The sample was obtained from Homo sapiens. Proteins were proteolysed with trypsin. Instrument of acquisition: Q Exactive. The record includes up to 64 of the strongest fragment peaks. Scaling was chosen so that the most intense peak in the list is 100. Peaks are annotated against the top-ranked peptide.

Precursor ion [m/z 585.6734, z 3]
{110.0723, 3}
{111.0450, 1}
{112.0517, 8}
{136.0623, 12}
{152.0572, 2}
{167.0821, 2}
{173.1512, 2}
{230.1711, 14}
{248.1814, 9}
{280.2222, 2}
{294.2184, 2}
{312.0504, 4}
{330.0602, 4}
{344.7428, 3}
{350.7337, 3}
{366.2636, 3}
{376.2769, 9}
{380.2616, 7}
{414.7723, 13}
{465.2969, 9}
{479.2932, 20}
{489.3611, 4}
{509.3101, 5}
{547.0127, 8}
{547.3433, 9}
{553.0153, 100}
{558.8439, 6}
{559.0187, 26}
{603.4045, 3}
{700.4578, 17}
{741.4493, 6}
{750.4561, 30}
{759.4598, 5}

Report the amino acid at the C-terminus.
Lysine [K].

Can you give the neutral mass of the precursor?
1753.998 Da, which is the difference m/z − 1.00728 multiplied by 3.

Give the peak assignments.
[(376.2769, "y1 +K(+229.16)"), (489.3611, "y2 +L"), (603.4045, "y3 +N"), (700.4578, "y4 +P"), (350.7337, "y4++"), (294.2184, "b1++ +(+229.16)-K(+229.16)"), (344.7428, "b2++ +T"), (380.2616, "b3++ +A"), (414.7723, "b4-H3PO4++"), (479.2932, "b5-H3PO4++"), (553.0153, "prec-H3PO4+++"), (230.1711, "tag ion")]

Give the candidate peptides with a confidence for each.
(+229.16)-K(+229.16)TAS(+79.97)EPNLK(+229.16)
Chance of being right: 0.99
Alternatives: none close

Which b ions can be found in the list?
b1, b2 and b3.

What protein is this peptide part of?
Histone deacetylase 9 (HDAC9, Q9UKV0), residues 217 to 225 (shared; other genes: 2).